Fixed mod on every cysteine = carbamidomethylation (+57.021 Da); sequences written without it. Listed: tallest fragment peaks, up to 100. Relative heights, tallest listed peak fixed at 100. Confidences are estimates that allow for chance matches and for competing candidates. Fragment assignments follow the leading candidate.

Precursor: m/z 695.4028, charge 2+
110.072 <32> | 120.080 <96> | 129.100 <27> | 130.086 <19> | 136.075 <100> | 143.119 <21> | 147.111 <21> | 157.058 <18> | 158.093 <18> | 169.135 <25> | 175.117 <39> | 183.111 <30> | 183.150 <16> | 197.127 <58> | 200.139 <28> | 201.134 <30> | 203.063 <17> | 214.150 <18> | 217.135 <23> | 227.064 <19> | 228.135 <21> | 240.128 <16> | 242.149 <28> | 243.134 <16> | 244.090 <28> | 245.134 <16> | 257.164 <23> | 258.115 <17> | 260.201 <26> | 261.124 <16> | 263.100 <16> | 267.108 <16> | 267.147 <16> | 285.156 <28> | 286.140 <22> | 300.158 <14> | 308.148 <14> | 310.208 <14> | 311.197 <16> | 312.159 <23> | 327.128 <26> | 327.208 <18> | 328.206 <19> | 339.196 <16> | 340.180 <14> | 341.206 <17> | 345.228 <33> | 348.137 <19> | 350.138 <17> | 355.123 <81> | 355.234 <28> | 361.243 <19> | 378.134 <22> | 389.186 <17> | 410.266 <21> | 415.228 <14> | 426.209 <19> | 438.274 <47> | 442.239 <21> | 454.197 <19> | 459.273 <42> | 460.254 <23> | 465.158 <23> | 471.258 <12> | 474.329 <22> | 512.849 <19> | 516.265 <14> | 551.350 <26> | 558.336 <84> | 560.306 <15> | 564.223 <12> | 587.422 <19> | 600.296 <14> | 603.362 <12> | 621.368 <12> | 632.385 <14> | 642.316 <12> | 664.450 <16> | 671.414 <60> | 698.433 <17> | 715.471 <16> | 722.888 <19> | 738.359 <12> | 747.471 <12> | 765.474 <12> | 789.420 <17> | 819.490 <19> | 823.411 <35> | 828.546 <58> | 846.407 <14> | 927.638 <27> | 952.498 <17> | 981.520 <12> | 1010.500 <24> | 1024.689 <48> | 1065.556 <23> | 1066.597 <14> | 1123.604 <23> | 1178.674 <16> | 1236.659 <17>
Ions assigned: 147.111 = y1, 260.201 = y2, 361.243 = y3, 474.329 = y4, 587.422 = y5, 715.471 = y6, 828.546 = y7, 927.638 = y8, 1024.689 = y9, 512.849 = y9^2, 203.063 = b2, 130.086 = y1-NH3, 698.433 = y6-NH3, 136.075 = imm. Y
Top candidate: SDYPVIQLLTLK, probability 99%
PTMs: none | Explained intensity: 18% | Observed mass: 1388.791 Da | Order taken from the database: S1-D2

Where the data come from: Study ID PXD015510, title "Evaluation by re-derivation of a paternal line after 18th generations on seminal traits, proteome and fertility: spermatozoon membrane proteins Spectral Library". Sample source (organism): Oryctolagus cuniculus cuniculus. The study asks whether 18 generations of selection for daily growth in a paternal rabbit line changed seminal traits, seminal plasma and sperm proteome, and fertility, comparing two groups re-derived from vitrified embryos. This dataset is the spectral library for spermatozoon membrane proteins, built from a pool of all membrane samples. Peptides were generated by digestion with trypsin. The mass spectrometer used for acquisition was TripleTOF 5600.